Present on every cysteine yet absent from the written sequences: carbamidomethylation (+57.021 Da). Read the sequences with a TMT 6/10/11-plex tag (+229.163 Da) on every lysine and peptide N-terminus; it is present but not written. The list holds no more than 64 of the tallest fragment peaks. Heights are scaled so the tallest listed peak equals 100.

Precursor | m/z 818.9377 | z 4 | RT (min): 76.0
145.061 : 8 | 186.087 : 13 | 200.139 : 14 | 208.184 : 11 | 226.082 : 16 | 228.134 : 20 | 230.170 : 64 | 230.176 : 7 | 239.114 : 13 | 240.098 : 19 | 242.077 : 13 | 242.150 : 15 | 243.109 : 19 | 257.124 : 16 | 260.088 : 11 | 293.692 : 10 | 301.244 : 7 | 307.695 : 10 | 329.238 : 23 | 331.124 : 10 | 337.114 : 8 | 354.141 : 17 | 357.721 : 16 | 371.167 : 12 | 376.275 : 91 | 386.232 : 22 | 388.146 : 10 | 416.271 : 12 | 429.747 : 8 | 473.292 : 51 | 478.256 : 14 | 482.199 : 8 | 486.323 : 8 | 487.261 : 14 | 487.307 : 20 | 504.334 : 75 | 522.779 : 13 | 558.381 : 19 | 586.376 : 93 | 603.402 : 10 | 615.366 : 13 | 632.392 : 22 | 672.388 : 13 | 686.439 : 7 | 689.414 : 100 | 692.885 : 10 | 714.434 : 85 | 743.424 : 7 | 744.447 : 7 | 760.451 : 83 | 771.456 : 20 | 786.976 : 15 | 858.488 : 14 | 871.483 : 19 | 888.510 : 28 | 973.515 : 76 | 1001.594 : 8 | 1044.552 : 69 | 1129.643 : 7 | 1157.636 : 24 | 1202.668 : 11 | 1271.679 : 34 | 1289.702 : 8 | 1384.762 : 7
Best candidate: VSGLQGSDALNIQQNQTSGGSLQAGQQK
Match probability: 99%
Modified residues: only the fixed ones | Calculated monoisotopic mass: 3271.7162 Da | Precursor mass error: +1.7 ppm | Backbone bonds with an ion: 21 of 27 | Protein match: Transcription factor Sp1 (SP1, P08047) | Protein's organism: Homo sapiens | Precursor neutral mass: 3271.722 Da | Residues the ladder does not order: Q13-T17, G19-S21
Peak labels:
m/z 145.06: int SG
m/z 186.09: int QG
m/z 200.14: int LN-CO
m/z 228.13: int LN
m/z 230.17: cleaved tag
m/z 242.08: int GSD-H2O
m/z 242.15: int LQ
m/z 243.11: int QN
m/z 257.12: int QQ
m/z 260.09: int GSD
m/z 301.24: a1
m/z 329.24: b1
m/z 331.12: int GSDA
m/z 371.17: int QQN
m/z 376.28: y1
m/z 388.15: int QGSD
m/z 416.27: b2
m/z 473.29: b3
m/z 486.32: y2-H2O
m/z 487.31: y2-NH3
m/z 504.33: y2
m/z 558.38: a4
m/z 586.38: b4
m/z 615.37: y3-NH3
m/z 632.39: y3
m/z 672.39: y4-NH3
m/z 686.44: a5
m/z 689.41: y4
m/z 714.43: b5
m/z 743.42: y5-NH3
m/z 760.45: y5
m/z 771.46: b6
m/z 858.49: b7
m/z 871.48: y6-NH3
m/z 888.51: y6
m/z 973.52: b8
m/z 1001.59: y7
m/z 1044.55: b9
m/z 1129.64: a10
m/z 1157.64: b10
m/z 1202.67: y10
m/z 1271.68: b11
m/z 1289.70: y11
m/z 1384.76: b12

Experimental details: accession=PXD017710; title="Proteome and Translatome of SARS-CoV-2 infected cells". The sample under study is from Homo sapiens. The sample: run type: fraction series; material: cells; fraction: 5. Proteins were cut into peptides with trypsin. Precursors were fragmented using HCD; instrument: Q Exactive HF.